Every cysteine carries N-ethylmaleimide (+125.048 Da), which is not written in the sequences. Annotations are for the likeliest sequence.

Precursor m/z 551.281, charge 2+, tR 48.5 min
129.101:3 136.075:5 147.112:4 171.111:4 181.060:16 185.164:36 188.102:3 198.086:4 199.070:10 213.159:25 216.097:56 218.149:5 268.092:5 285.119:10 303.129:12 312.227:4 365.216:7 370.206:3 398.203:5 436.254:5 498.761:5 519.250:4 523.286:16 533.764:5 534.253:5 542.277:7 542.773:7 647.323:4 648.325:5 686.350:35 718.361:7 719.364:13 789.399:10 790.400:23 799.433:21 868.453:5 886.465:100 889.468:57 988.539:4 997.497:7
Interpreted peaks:
  147.112 y1 +K
  218.149 y2 +A
  365.216 y3 +F
  436.254 y4 +A
  523.286 y5 +S
  686.350 y6 +Y
  799.433 y7 +L
  886.465 y8 +S
  216.097 b2 +SQ
  303.129 b3 +S
  129.101 y1-H2O
  868.453 y8-H2O
  997.497 y9-NH3
  498.761 y9-H2O²⁺
  198.086 b2-H2O
  199.070 b2-NH3
  285.119 b3-H2O
  398.203 b4-H2O
  188.102 a2
  542.277 precursor-H2O²⁺
  542.773 precursor-NH3²⁺
  136.075 imm Y
Suggested sequence: SQSLYSAFAK (0.99)
Modified residues: none
Molecular formula: C50H76N12O16
Theoretical neutral mass: 1100.5502 Da
Matched intensity: 59%
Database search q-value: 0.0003
Neutral mass: 1100.547 Da
Stretches of unproven order: S1-Q2
Another precursor seems to contribute: LVVAAIEEEK/2 at m/z 550.81, with b2 213.159, b3 312.227, y5 647.323, y6 718.361, y7 789.399

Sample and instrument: Organisms in this study: Yarrowia lipolytica and Rhodotorula toruloides. Conditions of this sample: strain: IFO0880; material: cells; method: label-free data-dependent acquisition, Orbitrap Fusion Lumos. Digestion protease: trypsin. Precursors were fragmented using HCD.